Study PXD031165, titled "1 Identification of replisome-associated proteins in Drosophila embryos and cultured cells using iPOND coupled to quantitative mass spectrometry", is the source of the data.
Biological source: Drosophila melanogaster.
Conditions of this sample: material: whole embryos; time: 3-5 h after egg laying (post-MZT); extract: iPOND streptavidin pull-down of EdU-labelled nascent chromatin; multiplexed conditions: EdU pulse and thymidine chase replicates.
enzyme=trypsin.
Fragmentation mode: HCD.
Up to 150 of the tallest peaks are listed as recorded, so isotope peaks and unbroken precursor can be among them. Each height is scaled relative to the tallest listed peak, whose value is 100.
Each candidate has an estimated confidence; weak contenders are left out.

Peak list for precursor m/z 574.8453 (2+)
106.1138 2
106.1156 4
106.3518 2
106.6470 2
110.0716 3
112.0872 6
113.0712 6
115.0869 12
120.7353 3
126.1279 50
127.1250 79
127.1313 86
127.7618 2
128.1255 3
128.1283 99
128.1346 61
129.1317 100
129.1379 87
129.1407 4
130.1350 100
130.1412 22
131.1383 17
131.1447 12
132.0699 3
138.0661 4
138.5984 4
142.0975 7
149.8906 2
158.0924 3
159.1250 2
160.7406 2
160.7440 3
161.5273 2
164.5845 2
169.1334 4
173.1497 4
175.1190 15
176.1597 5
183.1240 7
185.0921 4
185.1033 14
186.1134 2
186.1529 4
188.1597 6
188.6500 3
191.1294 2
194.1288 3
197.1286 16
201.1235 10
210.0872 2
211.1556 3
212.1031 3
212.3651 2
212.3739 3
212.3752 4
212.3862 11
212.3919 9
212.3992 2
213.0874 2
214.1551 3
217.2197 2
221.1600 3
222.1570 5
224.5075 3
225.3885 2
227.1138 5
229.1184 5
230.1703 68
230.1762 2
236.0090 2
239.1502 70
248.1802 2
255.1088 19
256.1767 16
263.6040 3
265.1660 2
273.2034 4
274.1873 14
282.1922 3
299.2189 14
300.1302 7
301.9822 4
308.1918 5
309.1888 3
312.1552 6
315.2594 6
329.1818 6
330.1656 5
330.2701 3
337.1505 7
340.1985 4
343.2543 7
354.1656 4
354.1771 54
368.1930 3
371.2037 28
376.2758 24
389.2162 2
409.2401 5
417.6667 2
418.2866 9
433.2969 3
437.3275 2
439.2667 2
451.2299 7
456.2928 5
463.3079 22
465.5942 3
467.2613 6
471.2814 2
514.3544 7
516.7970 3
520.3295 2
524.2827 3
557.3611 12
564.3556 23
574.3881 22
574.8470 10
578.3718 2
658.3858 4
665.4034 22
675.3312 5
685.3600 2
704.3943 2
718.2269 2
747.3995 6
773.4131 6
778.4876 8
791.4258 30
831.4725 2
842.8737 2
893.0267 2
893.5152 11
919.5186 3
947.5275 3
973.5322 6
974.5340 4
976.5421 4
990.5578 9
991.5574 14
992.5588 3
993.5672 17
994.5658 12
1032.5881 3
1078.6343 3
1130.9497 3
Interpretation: VRDLTTSK(+229.16), probability 0.99
Mods: a TMT 6/10/11-plex tag on K8
Elemental formula: C46[13C]4H90N13[15N]O16
Error: -0.3 ppm
Intensity explained: 65%
Bonds covered: 6 of 7
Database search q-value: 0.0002
Protein: DNA replication licensing factor Mcm6 (Mcm6, Q9V461)
Species: Drosophila melanogaster
Precursor neutral mass: 1147.676 Da
Order taken from the database: V1-R2
Annotated peaks: 112.0872 immonium R-NH3 | 126.1279 tag reporter | 127.1250 tag reporter | 127.1313 tag reporter | 128.1255 tag reporter | 128.1283 tag reporter | 128.1346 tag reporter | 129.1317 tag reporter | 129.1379 tag reporter | 129.1407 tag reporter | 130.1350 tag reporter | 130.1412 tag reporter | 131.1383 tag reporter | 131.1447 tag reporter | 230.1703 intact tag | 239.1502 b2-NH3 | 256.1767 b2 | 312.1552 internal-DLT-H2O | 330.1656 internal-DLT | 354.1771 b3-NH3 | 371.2037 b3 | 376.2758 y1 | 463.3079 y2 | 467.2613 b4-NH3 | 516.7970 y7-NH3++ | 564.3556 y3 | 574.8470 parent++ | 665.4034 y4 | 773.4131 b7 | 778.4876 y5 | 893.5152 y6 | 1032.5881 y7-NH3